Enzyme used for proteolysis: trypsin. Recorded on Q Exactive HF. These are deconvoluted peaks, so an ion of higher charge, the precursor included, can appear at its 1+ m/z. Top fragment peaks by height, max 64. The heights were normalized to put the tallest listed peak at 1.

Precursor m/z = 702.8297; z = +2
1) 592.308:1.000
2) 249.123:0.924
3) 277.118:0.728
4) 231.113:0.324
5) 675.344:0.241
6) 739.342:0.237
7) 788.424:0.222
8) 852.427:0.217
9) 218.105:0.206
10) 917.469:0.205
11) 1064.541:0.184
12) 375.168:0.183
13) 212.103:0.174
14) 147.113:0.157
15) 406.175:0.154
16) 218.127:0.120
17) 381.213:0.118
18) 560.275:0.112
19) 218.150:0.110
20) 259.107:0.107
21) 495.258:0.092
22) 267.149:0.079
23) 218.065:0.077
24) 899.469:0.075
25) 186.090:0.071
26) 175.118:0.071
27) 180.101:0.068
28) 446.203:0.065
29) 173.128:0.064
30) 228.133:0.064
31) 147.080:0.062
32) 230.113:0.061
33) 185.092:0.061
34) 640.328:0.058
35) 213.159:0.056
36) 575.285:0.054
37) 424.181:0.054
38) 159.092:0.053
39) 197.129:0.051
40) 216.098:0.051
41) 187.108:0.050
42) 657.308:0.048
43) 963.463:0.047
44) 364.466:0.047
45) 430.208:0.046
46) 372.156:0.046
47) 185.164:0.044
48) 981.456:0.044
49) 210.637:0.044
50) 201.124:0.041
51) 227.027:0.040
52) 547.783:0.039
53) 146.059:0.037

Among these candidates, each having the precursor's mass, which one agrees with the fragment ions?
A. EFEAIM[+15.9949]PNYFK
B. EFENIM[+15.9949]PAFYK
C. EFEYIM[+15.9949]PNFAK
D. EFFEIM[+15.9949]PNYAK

Candidate D. Matches (b and y ions) = 2 for A, 2 for B, 3 for C and 9 for D.

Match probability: 99%
Ion assignments: y1 147.11 | y2-NH3 201.12 | int PN 212.10 | y2 218.15 | a2 249.12 | b2-H2O 259.11 | b2 277.12 | int PNY 375.17 | y3 381.21 | b3-H2O 406.18 | b3 424.18 | int PNYA 446.20 | y4 495.26 | y5-NH3 575.29 | y5 592.31 | y6-CH4SO 675.34 | y6 739.34 | y7-CH4SO 788.42 | y7 852.43 | y8-CH4SO 917.47 | y8-H2O 963.46 | y9-CH4SO 1064.54